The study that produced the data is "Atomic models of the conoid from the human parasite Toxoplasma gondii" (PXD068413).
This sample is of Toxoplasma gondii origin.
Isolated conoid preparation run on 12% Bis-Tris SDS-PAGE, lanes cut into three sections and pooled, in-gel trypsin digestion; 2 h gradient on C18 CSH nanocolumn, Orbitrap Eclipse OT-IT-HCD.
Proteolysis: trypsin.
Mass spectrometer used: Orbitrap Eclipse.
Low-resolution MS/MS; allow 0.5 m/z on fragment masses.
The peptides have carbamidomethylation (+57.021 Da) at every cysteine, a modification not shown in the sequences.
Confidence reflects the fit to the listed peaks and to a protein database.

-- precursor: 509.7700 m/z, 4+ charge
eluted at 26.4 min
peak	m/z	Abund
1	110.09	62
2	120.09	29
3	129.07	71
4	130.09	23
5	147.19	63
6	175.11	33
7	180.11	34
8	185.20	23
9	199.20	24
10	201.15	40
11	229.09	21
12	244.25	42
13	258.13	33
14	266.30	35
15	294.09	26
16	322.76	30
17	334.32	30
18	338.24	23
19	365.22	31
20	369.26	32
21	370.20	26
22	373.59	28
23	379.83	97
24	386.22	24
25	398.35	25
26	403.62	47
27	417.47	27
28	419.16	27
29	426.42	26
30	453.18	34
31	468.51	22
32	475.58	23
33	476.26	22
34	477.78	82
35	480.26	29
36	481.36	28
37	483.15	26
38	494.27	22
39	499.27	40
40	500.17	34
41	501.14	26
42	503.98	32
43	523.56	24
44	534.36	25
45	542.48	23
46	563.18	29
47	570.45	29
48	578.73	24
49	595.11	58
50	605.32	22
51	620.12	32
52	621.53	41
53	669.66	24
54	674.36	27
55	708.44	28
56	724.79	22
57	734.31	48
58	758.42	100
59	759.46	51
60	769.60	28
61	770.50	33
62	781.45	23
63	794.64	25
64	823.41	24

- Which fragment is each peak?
  - y1-H2O, 129.07
- y1, 147.19
- immonium H, 110.09
- y5, 595.11
- y12^2+, 734.31
- b5, 499.27
- y10^2+, 620.12
- y3, 365.22
- immonium F, 120.09
- y4, 480.26
- b6, 570.45
- y13^2+, 769.60
- y6, 708.44
- y2, 294.09
- b4, 386.22
- y11^2+, 669.66
- b8-NH3, 781.45
- b9^2+, 468.51

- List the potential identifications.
  1. KAADLAEVHQHKIDDAFK | 0.99

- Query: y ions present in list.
  y1, y2, y3, y4, y5, y6, y10, y11, y12 and y13.